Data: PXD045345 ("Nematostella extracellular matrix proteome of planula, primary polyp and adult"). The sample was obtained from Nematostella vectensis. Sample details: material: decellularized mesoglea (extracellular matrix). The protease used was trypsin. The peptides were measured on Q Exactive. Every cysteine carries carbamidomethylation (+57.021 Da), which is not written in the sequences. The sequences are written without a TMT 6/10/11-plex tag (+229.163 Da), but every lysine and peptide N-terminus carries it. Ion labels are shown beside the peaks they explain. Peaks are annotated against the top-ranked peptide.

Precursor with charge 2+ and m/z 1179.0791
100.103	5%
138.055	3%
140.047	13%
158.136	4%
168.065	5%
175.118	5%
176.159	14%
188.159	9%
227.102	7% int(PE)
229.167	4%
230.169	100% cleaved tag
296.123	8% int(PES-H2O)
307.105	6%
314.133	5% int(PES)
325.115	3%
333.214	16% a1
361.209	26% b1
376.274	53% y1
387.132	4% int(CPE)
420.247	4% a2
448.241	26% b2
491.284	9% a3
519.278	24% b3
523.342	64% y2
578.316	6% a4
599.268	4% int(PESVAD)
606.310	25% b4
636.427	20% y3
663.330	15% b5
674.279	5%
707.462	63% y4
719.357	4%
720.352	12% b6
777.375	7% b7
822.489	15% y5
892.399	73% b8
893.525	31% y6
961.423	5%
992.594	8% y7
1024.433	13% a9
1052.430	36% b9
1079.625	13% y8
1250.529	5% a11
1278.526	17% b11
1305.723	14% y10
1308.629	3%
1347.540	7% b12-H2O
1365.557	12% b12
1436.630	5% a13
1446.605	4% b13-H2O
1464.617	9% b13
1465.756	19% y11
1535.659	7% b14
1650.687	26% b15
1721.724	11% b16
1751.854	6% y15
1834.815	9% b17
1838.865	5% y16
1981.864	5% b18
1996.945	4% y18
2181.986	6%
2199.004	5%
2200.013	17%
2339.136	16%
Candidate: MSASGGGDCPESVADAIFK
P(correct): 0.99
Not ruled out: none
Molecular formula: C94[13C]8H163N23[15N]2O34S2; Share of listed intensity explained: 87%; Source protein: VWFA domain-containing protein (NEMVEDRAFT_v1g98739, A7RZA7); Protein positions: 91-109; Protein's organism: Nematostella vectensis; Stretches of unproven order: P10-E11